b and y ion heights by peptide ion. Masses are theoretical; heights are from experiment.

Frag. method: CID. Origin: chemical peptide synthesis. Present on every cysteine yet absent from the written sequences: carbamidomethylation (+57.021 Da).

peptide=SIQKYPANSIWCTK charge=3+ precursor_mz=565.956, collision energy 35
```
[201.123,0.100] "b2"
[297.639,0.010] "y4^2+"
[329.182,0.030] "b3"
[354.181,0.020] "y5^2+"
[394.719,0.030] "b7^2+"
[408.191,0.060] "y3"
[451.740,0.040] "b8^2+"
[454.718,0.050] "y7^2+"
[457.277,0.020] "b4"
[495.256,0.100] "b9^2+"
[538.763,0.040] "y9^2+"
[551.798,0.110] "b10^2+"
[594.270,0.380] "y4"
[620.340,0.040] "b5"
[644.838,0.100] "b11^2+"
[684.342,0.120] "y11^2+"
[707.354,0.070] "y5"
[717.393,0.010] "b6"
[748.372,1.000] "y12^2+"
[775.377,0.020] "b13^2+"
[788.430,0.060] "b7"
[794.387,0.050] "y6"
[902.473,0.020] "b8"
[908.429,0.030] "y7"
[989.505,0.030] "b9"
```

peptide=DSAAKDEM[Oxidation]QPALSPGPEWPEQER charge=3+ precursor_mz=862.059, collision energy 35
```
[432.220,0.020] "y3"
[496.703,0.010] "b9^2+"
[535.749,0.080] "y8^2+"
[545.229,0.010] "b10^2+"
[561.263,0.010] "y4"
[564.259,0.020] "y9^2+"
[580.748,0.110] "b11^2+"
[612.786,1.000] "y10^2+"
[637.290,0.110] "b12^2+"
[656.302,0.340] "y11^2+"
[658.315,0.370] "y5"
[680.806,0.340] "b13^2+"
[712.844,0.070] "y12^2+"
[717.305,0.020] "b7"
[729.332,0.030] "b14^2+"
[748.362,0.020] "y13^2+"
[757.843,0.020] "b15^2+"
[796.889,0.200] "y14^2+"
[844.395,0.170] "y6"
[963.931,0.320] "b18^2+"
[973.437,0.010] "y7"
[992.399,0.130] "b9"
[1070.490,0.060] "y8"
[1127.512,0.100] "y9"
[1141.008,0.030] "b21^2+"
[1160.489,0.050] "b11"
[1205.529,0.030] "b22^2+"
[1224.564,0.390] "y10"
[1273.573,0.160] "b12"
[1311.596,0.150] "y11"
[1360.605,0.270] "b13"
[1424.680,0.020] "y12"
[1514.679,0.010] "b15"
```

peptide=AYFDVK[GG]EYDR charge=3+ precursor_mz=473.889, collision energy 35
```
[235.108,0.080] "b2"
[290.146,0.010] "y2"
[382.176,0.010] "b3"
[412.698,0.050] "y5^2+"
[419.708,0.020] "b6^2+"
[453.209,0.040] "y3"
[462.233,0.040] "y6^2+"
[497.203,0.010] "b4"
[519.746,0.050] "y7^2+"
[582.252,0.050] "y4"
[593.280,1.000] "y8^2+"
[596.271,0.030] "b5"
[674.812,0.030] "y9^2+"
```

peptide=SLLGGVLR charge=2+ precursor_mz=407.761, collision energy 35
```
[175.119,0.020] "y1"
[201.123,0.460] "b2"
[288.203,0.030] "y2"
[307.703,0.210] "y6^2+"
[314.207,0.250] "b3"
[364.245,0.020] "y7^2+"
[371.229,0.070] "b4"
[387.271,0.020] "y3"
[444.293,0.130] "y4"
[501.314,0.590] "y5"
[527.319,0.020] "b6"
[614.398,1.000] "y6"
[640.403,0.010] "b7"
```

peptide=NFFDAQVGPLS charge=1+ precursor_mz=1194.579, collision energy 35
```
[409.187,0.020] "b3"
[472.277,0.060] "y5"
[524.214,0.050] "b4"
[595.251,0.070] "b5"
[600.335,0.070] "y6"
[671.372,0.070] "y7"
[723.310,0.220] "b6"
[786.399,0.040] "y8"
[822.378,1.000] "b7"
[879.400,0.300] "b8"
[933.468,0.050] "y9"
[976.452,0.080] "b9"
[1080.536,0.020] "y10"
[1089.536,0.920] "b10"
```

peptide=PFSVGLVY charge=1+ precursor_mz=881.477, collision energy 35
```
[332.160,0.050] "b3"
[431.229,0.090] "b4"
[488.250,0.070] "b5"
[550.324,0.050] "y5"
[601.334,0.790] "b6"
[637.356,0.080] "y6"
[700.403,1.000] "b7"
```

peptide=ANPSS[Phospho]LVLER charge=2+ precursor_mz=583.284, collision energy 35
```
[186.087,0.010] "b2"
[304.162,0.020] "y2"
[417.246,0.050] "y3"
[442.218,0.050] "y7^2+"
[490.744,1.000] "y8^2+"
[516.314,0.030] "y4"
[650.255,0.010] "b6"
[749.323,0.020] "b7"
[980.481,0.050] "y8"
```

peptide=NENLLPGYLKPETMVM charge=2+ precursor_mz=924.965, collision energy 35
```
[358.136,0.040] "b3"
[471.220,0.110] "b4"
[556.280,0.050] "y9^2+"
[584.304,0.250] "b5"
[584.791,0.040] "y10^2+"
[681.357,0.010] "b6"
[707.310,0.070] "y6"
[800.906,0.070] "b14^2+"
[803.423,0.030] "y14^2+"
[835.405,0.100] "y7"
[850.440,0.190] "b15^2+"
[867.944,0.020] "y15^2+"
[901.441,0.040] "b8"
[948.489,0.050] "y8"
[1014.525,0.060] "b9"
[1111.553,0.020] "y9"
[1142.620,0.070] "b10"
[1168.574,0.020] "y10"
[1265.627,1.000] "y11"
[1368.716,0.010] "b12"
[1378.711,0.080] "y12"
[1469.763,0.010] "b13"
[1600.804,0.020] "b14"
```

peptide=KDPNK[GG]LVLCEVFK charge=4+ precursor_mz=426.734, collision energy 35
```
[147.113,0.060] "y1"
[171.095,0.020] "b3^2+"
[197.128,0.050] "y3^2+"
[228.116,0.060] "b4^2+"
[233.126,0.100] "b5^3+"
[244.129,0.210] "b2"
[261.650,0.180] "y4^2+"
[270.820,0.040] "b6^3+"
[294.181,0.230] "y2"
[303.843,0.290] "b7^3+"
[341.182,0.340] "b3"
[349.185,0.360] "b5^2+"
[393.250,0.360] "y3"
[394.882,0.510] "b9^3+"
[398.207,0.790] "y6^2+"
[405.727,0.750] "b6^2+"
[417.237,0.970] "y9^3+"
[437.896,0.080] "b10^3+"
[447.741,0.380] "y7^2+"
[455.225,1.000] "b4"
[470.919,0.140] "b11^3+"
[487.603,0.450] "y11^3+"
[504.283,0.430] "y8^2+"
[511.803,0.520] "b8^2+"
[519.941,0.050] "b12^3+"
[522.292,0.620] "y4"
[525.945,0.090] "y12^3+"
[591.819,0.270] "b9^2+"
[625.352,0.080] "y9^2+"
[656.340,0.300] "b10^2+"
[682.323,0.300] "y5"
[697.363,0.020] "b5"
[705.874,0.110] "b11^2+"
[779.408,0.010] "b12^2+"
[795.407,0.120] "y6"
[810.447,0.020] "b6"
```

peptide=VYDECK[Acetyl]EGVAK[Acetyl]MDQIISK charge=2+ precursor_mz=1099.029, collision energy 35
```
[347.229,0.060] "y3"
[460.313,0.070] "y4"
[507.209,0.020] "b4"
[588.372,0.070] "y5"
[616.339,0.020] "y11^2+"
[667.239,0.020] "b5"
[703.398,0.210] "y6"
[747.834,0.010] "b12^2+"
[765.913,0.020] "y13^2+"
[805.347,0.020] "b13^2+"
[834.439,0.410] "y7"
[837.345,0.090] "b6"
[845.929,0.060] "y14^2+"
[869.377,0.020] "b14^2+"
[910.450,0.050] "y15^2+"
[925.919,0.040] "b15^2+"
[966.387,0.210] "b7"
[967.964,0.110] "y16^2+"
[982.461,0.030] "b16^2+"
[1004.544,0.460] "y8"
[1023.409,0.110] "b8"
[1025.977,0.040] "b17^2+"
[1049.495,0.040] "y17^2+"
[1075.582,1.000] "y9"
[1122.477,0.290] "b9"
[1174.650,0.100] "y10"
[1193.514,0.200] "b10"
[1231.672,0.540] "y11"
[1360.714,0.230] "y12"
[1363.620,0.200] "b11"
[1494.660,0.130] "b12"
[1530.820,0.090] "y13"
[1609.687,0.050] "b13"
[1690.850,0.040] "y14"
[1737.746,0.050] "b14"
[1850.830,0.100] "b15"
[1963.914,0.100] "b16"
```